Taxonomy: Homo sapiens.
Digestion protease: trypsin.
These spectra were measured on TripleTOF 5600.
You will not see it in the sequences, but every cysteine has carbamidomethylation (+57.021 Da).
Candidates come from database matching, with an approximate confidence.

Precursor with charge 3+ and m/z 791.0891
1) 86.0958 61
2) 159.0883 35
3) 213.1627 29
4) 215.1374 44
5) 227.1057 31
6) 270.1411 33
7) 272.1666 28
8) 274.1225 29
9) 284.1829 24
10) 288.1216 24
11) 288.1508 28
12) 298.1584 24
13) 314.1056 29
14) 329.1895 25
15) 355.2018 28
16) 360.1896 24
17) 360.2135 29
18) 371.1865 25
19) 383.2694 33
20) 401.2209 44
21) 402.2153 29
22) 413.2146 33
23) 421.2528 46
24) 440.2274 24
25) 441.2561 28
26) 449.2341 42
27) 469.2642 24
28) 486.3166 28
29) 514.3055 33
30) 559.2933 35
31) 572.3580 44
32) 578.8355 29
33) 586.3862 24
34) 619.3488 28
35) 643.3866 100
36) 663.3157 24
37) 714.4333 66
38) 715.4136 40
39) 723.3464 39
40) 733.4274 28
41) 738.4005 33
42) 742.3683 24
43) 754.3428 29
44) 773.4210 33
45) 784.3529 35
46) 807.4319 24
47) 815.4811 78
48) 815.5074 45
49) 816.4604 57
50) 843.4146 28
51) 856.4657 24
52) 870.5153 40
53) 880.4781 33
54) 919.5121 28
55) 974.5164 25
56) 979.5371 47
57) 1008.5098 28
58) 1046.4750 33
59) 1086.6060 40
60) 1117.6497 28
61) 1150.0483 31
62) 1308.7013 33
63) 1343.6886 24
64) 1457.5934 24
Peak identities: 572.3580 y5 | 643.3866 y6 | 714.4333 y7 | 815.4811 y8 | 401.2209 b4 | 514.3055 b5 | 856.4657 b8 | 86.0958 Imm-L/I
Call: LGVMLVGWGGNNGSTLTAAVLANR, 90%
Modified residues: none | Precursor error: -1.0 ppm | Share of listed intensity explained: 21% | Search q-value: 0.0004 | Organism: Homo sapiens